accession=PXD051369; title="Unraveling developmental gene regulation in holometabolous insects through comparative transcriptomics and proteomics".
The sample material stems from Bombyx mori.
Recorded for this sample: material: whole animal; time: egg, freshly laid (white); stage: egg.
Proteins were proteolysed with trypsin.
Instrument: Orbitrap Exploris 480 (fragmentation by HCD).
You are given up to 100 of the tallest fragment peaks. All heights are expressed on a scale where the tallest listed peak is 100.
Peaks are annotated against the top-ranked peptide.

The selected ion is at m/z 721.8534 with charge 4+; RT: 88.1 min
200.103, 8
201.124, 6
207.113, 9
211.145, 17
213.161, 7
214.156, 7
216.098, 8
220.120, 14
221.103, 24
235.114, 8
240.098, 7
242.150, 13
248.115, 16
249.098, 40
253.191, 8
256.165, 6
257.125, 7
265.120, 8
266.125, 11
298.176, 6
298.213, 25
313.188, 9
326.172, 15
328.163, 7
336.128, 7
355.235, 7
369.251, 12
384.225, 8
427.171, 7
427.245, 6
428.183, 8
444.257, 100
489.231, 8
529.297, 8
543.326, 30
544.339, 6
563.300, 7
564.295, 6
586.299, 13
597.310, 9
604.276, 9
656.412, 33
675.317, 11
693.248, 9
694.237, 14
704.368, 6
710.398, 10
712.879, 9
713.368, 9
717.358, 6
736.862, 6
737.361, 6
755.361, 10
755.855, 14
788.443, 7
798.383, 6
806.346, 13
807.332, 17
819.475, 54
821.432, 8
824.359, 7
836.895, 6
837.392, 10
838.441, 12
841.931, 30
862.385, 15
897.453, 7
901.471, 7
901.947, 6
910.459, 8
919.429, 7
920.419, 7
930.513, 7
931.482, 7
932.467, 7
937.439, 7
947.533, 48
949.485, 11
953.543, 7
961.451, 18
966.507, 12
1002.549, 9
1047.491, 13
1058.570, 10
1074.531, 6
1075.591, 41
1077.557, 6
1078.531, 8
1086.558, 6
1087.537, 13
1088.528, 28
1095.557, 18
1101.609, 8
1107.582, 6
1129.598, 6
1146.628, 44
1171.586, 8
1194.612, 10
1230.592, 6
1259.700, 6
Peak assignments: 597.31 y4; 710.40 y5; 966.51 y7; 1095.56 y8; 736.86 y11 2+; 841.93 y13 2+; 910.46 y14 2+; 266.13 b2; 824.36 b7; 937.44 b8; 821.43 y6-NH3; 949.49 y7-NH3; 1077.56 y8-H2O; 1078.53 y8-NH3; 901.95 y14-NH3 2+; 248.12 b2-H2O; 249.10 b2-NH3; 336.13 b3-NH3; 694.24 b6-NH3; 806.35 b7-H2O; 807.33 b7-NH3; 919.43 b8-H2O; 920.42 b8-NH3; 1047.49 b9-H2O; 755.36 b13-H2O 2+; 755.86 b13-NH3 2+; 836.90 b14-H2O 2+; 717.36 parent-H2O 4+; 326.17 internal PLD; 355.24 internal IIQ; 737.36 y11 2+ isotope; 837.39 b14-H2O 2+ isotope
Suggested sequence: QHSQDDIIQHPLDYVEQQIH[Carbamidomethyl]QQK
Probability: 0.65
Competing matches: QHSQDDIIQHPLDYVEQQIHQQK[Carbamidomethyl] [0.10]